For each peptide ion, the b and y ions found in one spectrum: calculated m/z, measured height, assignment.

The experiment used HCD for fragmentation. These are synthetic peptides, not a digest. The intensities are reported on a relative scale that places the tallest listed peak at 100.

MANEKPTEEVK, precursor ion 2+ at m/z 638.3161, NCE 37
147.113:37 y1+,203.085:28 b2+,246.181:33 y2+,317.128:26 b3+,336.163:2 b6++,351.687:1 y6++,375.224:6 y3+,415.735:2 y7++,446.170:16 b4+,504.266:8 y4+,
537.277:7 y9++,572.796:13 y10++,574.265:5 b5+,605.314:7 y5+,671.318:1 b6+,702.367:100 y6+,830.462:22 y7+,901.408:5 b8+,959.504:9 y8+,1030.451:9 b9+,
1073.547:10 y9+,1144.584:5 y10+

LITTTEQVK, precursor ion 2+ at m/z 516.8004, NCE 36
147.113:7 y1+,227.175:26 b2+,246.181:9 y2+,328.223:3 b3+,374.240:13 y3+,503.282:12 y4+,604.330:27 y5+,705.378:24 y6+,806.425:100 y7+,919.509:8 y8+

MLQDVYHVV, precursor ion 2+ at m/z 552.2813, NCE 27
118.086:4 y1+,245.132:55 b2+,354.214:22 y3+,373.190:15 b3+,430.219:22 y7++,444.208:12 b7++,486.761:17 y8++,488.217:10 b4+,493.742:6 b8++,517.277:30 y4+,
587.286:5 b5+,616.345:15 y5+,731.372:56 y6+,750.349:2 b6+,859.431:100 y7+,887.408:6 b7+,972.515:29 y8+

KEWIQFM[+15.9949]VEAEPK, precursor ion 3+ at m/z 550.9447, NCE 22
147.113:2 y1+,244.166:34 y2+,258.145:6 b2+,287.148:2 y5++,336.682:11 y6++,343.187:25 b5++,373.208:4 y3+,410.199:21 y7++,416.721:23 b6++,444.245:34 y4+,
483.734:62 y8++,490.239:60 b7++,539.773:12 b8++,547.763:25 y9++,557.308:41 b4+,573.288:69 y5+,604.305:19 y10++,639.813:4 b10++,672.356:100 y6+,685.367:54 b5+,
697.345:6 y11++,704.334:5 b11++,819.392:32 y7+,832.435:30 b6+,966.460:30 y8+,979.471:18 b7+,1078.539:4 b8+,1094.519:2 y9+,1207.582:1 b9+

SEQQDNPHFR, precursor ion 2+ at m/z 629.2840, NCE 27
175.119:28 y1+,217.082:41 b2+,322.187:42 y2+,345.140:26 b3+,393.188:4 y6++,457.217:7 y7++,459.246:15 y3+,473.199:10 b4+,521.247:54 y8++,556.299:100 y4+,
585.768:15 y9++,588.226:19 b5+,670.342:58 y5+,702.269:14 b6+,785.369:61 y6+,913.427:69 y7+,936.381:20 b8+,1041.486:32 y8+,1083.449:11 b9+

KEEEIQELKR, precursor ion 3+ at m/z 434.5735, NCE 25
175.119:12 y1+,208.653:18 y3++,303.214:18 y2+,337.203:12 y5++,393.745:18 y6++,416.298:29 y3+,458.267:12 y7++,516.230:29 b4+,522.788:41 y8++,545.341:53 y4+,
587.309:100 y9++,629.314:24 b5+,673.399:24 y5+

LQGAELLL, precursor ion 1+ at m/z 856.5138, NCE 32
242.150:87 b2+,245.186:20 y2+,299.171:72 b3+,370.208:40 b4+,499.251:100 b5+,612.335:99 b6+,725.419:25 b7+

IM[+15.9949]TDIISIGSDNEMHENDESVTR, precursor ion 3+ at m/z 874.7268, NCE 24
175.119:4 y1+,261.127:43 b2+,276.167:2 y2+,362.174:9 b3+,462.267:4 y4+,477.201:30 b4+,543.744:3 y9++,590.285:29 b5+,591.310:7 y5+,609.264:2 y10++,
673.786:1 y11++,703.370:11 b6+,706.337:2 y6+,730.807:6 y12++,788.321:3 y13++,790.401:3 b7+,820.380:6 y7+,831.837:11 y14++,837.379:7 b15++,860.347:77 y15++,
903.486:4 b8+,916.889:22 y16++,949.422:7 y8+,960.405:100 y17++,1016.435:2 b18++,1016.947:75 y18++,1073.490:20 y19++,1086.481:8 y9+,1131.003:18 y20++,1174.007:2 b21++,
1181.527:84 y21++,1217.521:3 y10+,1255.045:4 y22++,1460.607:2 y12+,1719.688:3 y15+,1919.804:1 y17+

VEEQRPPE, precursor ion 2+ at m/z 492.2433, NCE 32
229.118:36 b2+,245.113:9 y2+,342.166:31 y3+,498.267:18 y4+,626.326:30 y5+,755.368:100 y6+,884.411:64 y7+

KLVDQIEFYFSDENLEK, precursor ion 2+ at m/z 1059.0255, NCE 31
147.113:35 y1+,242.186:24 b2+,276.155:47 y2+,341.255:65 b3+,389.239:29 y3+,456.282:100 b4+,503.282:53 y4+,584.340:29 b5+,632.325:65 y5+,697.424:82 b6+,
747.352:29 y6+,826.467:59 b7+,834.384:71 y7+,921.451:18 b15++,973.535:47 b8+,981.452:82 y8+,1136.599:47 b9+,1144.516:65 y9+,1283.667:29 b10+,1291.584:65 y10+,
1370.699:6 b11+,1420.627:82 y11+,1485.726:12 b12+,1533.711:29 y12+,1614.769:12 b13+,1661.769:12 y13+,1776.796:12 y14+

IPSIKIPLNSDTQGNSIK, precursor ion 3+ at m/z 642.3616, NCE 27
147.113:14 y1+,211.144:41 b2+,260.197:3 y2+,298.176:17 b3+,347.229:3 y3+,374.203:10 y7++,375.250:17 b7++,431.792:10 b8++,475.233:3 y9++,518.293:31 y5+,
532.254:7 y10++,539.355:41 b5+,589.843:10 b11++,637.323:24 y12++,640.366:3 b12++,646.352:28 y6+,652.439:17 b6+,693.865:10 y13++,747.400:48 y7+,749.492:10 b7+,
757.912:17 y14++,814.454:14 y15++,833.444:7 b16++,857.970:93 y16++,862.427:34 y8+,862.576:10 b8+,906.497:100 y17++,949.458:41 y9+,1063.501:31 y10+,1273.638:62 y12+,
1386.722:7 y13+

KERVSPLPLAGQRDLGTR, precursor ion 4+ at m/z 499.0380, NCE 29
175.119:2 y1+,300.677:1 b5++,349.203:10 b6++,395.223:32 y11+++,405.745:28 b7++,446.272:5 y4+,451.744:5 y8++,454.272:5 b8++,487.262:21 y9++,510.814:2 b9++,
543.804:15 y10++,592.331:100 y11++,600.346:3 b5+,622.350:5 y17+++,648.873:2 y12++,697.399:2 b6+,810.483:8 b7+

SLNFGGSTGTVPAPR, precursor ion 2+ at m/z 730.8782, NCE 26
175.119:2 y1+,201.123:18 b2+,272.172:13 y2+,315.166:37 b3+,343.209:4 y3+,440.262:76 y4+,462.235:12 b4+,519.256:4 b5+,539.330:13 y5+,573.799:6 y12++,
576.278:2 b6+,630.820:8 y13++,640.378:7 y6+,663.310:3 b7+,697.399:29 y7+,798.447:24 y8+,821.379:3 b9+,885.479:19 y9+,922.427:1 b10+,942.500:34 y10+,
999.522:100 y11+,1021.495:3 b11+,1146.590:34 y12+,1189.585:1 b13+,1260.633:11 y13+

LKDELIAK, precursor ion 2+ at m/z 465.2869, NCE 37
147.113:59 y1+,218.150:100 y2+,242.186:12 b2+,331.234:42 y3+,357.213:15 b3+,408.745:24 y7++,444.318:21 y4+,486.256:21 b4+,573.361:17 y5+,599.340:22 b5+,
688.388:71 y6+,712.424:2 b6+,816.483:21 y7+